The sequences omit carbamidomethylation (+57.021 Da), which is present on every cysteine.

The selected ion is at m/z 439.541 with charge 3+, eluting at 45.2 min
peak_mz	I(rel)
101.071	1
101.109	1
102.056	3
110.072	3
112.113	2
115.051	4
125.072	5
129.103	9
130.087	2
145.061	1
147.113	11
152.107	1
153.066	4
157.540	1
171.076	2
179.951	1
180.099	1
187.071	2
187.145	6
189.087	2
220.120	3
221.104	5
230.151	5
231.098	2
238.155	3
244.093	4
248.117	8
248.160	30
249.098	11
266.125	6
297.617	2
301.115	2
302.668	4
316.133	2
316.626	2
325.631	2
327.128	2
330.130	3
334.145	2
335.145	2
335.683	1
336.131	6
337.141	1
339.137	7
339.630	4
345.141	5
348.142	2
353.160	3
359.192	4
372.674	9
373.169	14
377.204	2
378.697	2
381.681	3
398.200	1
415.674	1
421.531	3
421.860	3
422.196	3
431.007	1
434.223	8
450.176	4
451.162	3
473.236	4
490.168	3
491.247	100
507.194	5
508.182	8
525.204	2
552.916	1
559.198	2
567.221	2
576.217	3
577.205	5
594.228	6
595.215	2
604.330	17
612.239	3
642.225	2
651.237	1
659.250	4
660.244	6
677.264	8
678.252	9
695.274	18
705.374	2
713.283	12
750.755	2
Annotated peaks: 147.113 [y1 +K], 248.160 [y2 +T], 377.204 [y3 +E], 434.223 [y4 +G], 491.247 [y5 +G], 604.330 [y6 +I], 302.668 [y6^2], 705.374 [y7 +T], 266.125 [b2 +QH], 353.160 [b3 +S], 525.204 [b5 +N(+0.98)G], 612.239 [b6 +S], 713.283 [b7 +T], 129.103 [y1-H2O], 130.087 [y1-NH3], 230.151 [y2-H2O], 359.192 [y3-H2O], 180.099 [y3-H2O^2], 473.236 [y5-H2O], 248.117 [b2-H2O], 249.098 [b2-NH3], 335.145 [b3-H2O], 336.131 [b3-NH3], 450.176 [b4-H2O], 451.162 [b4-NH3], 507.194 [b5-H2O], 508.182 [b5-NH3], 594.228 [b6-H2O], 595.215 [b6-NH3], 297.617 [b6-H2O^2], 695.274 [b7-H2O], 348.142 [b7-H2O^2], 101.071 [a1], 115.051 [int(GG)], 145.061 [int(GS)], 171.076 [int(ST-H2O)], 187.071 [int(GE)], 189.087 [int(ST)], 231.098 [int(ET)], 244.093 [int(GGE)], 345.141 [int(GGET)], 101.109 [imm(K)], 102.056 [imm(E)], 110.072 [imm(H)]
Best candidate: QHSN(+0.98)GSTIGGETK (prob. 98%)
Modifications: deamidation on N4; Explained intensity: 69%; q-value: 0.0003; From protein: 5'-3' exoribonuclease 1 (XRN1, P22147); Position in protein: 1478-1490; Taxon: Saccharomyces cerevisiae; Precursor neutral mass: 1315.601 Da; Order not fixed by the main ion series: Q1-H2, N4-G5

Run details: The sample derives from Saccharomyces cerevisiae. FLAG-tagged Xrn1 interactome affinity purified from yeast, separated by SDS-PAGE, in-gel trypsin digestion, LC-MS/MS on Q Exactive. Enzyme used for proteolysis: trypsin. How were the spectra acquired? On Q Exactive, using HCD.